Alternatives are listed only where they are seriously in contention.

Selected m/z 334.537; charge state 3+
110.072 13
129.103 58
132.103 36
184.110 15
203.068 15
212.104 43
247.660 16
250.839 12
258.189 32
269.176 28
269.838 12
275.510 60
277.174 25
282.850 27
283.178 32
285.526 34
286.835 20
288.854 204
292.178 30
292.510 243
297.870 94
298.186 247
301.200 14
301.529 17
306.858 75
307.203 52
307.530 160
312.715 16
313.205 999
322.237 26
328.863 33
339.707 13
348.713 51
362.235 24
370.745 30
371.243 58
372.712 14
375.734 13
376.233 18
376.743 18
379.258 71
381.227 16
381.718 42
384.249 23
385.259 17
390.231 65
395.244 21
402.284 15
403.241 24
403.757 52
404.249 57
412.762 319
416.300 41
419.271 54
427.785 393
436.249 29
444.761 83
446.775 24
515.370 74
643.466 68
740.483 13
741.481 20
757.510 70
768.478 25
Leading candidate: M(+15.99)PNKVRKI, probability 99%
Modifications: oxidation on M1
Formula: C43H80N14O11S
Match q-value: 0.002
From protein: Double-stranded RNA-specific adenosine deaminase (ADAR, P55265)
Measured neutral mass: 1000.589 Da
Fragment matches: 132.103 [y1], 258.189 [y4^2], 285.526 [y7^3], 313.205 [prec-64^3], 322.237 [y5^2], 328.863 [prec-17^3], 370.745 [y6-17^2], 379.258 [y6^2], 416.300 [y3], 419.271 [y7-17^2], 427.785 [y7^2], 515.370 [y4], 643.466 [y5], 740.483 [y6-17], 757.510 [y6]

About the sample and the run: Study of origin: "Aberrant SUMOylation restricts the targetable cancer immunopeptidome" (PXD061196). This sample is of Homo sapiens origin. Take into account that no protease digestion was applied to these peptides. Spectra were acquired by HCD fragmentation; the instrument was Q Exactive.